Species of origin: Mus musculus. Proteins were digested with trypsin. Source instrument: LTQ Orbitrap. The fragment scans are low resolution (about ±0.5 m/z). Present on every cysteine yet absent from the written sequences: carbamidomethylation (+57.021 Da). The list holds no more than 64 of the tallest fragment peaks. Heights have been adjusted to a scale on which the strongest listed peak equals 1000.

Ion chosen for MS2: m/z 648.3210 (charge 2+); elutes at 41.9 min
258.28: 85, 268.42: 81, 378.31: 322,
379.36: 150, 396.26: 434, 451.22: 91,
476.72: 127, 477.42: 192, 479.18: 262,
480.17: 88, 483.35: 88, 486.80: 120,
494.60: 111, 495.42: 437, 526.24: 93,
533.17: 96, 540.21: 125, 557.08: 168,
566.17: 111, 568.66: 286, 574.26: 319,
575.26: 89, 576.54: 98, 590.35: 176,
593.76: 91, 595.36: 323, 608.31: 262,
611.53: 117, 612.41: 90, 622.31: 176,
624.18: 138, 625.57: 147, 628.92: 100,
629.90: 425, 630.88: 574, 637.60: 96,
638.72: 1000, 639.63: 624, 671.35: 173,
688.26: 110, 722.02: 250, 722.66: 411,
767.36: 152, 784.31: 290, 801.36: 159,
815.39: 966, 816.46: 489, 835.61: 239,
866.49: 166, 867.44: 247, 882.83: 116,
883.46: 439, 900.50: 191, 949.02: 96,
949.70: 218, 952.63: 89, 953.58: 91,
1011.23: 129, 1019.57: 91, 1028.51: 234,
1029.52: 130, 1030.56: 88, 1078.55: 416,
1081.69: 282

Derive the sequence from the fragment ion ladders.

The precursor m/z of 648.3210 at charge 2+ translates to a neutral mass of 1294.627 Da.

y-ion series, C-terminus onward, starting at 19.018 (water plus a proton):
y? 396.26: +377.24 = residues not identified by this step
y? 495.42: +99.16 = V
y? 608.31: +112.89 = L/I
y? 722.66: +114.35 = N
y? 835.61: +112.95 = L/I
y? 949.70: +114.09 = N
y? 1078.55: +128.85 = E
Mass difference, last y ion to MH+: 217.08 = perhaps C(+57.02) + G (order unknown)

Reading the b ions from the N-terminus, with a proton (1.007) as the start:
b? 574.26: +573.25 = residues not identified by this step
b? 688.26: +114.00 = N
b? 801.36: +113.10 = L/I
b? 900.50: +99.14 = V
b? 1028.51: +128.01 = K/Q
Last b ion to whole peptide (MH+, less water): 249.11 = residues not identified by this step

Combined: [gap 217.08]ENLNLV(K/Q)[gap 249.11]. These steps give only the mass of each gap. Read L as L or I.

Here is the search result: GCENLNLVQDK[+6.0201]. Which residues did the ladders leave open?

GC[+57.0215] accounts for the 217.08 gap (calc. 217.052).
DK[+6.0201] accounts for the 249.11 gap (calc. 249.142).
Calculated mass 1294.628 Da; observed 1294.627 Da.

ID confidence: 99%
Annotated peaks: y(3) (396.26), y(4) (495.42), y(5) (608.31), y(6) (722.66), y(7) (835.61), y(8) (949.70), y(9) (1078.55), b(5) (574.26), b(6) (688.26), b(7) (801.36), b(8) (900.50), b(9) (1028.51), y(5)-H2O (590.35), b(6)-NH3 (671.35), b(7)-NH3 (784.31), b(5) isotope (575.26), b(9) isotope (1029.52)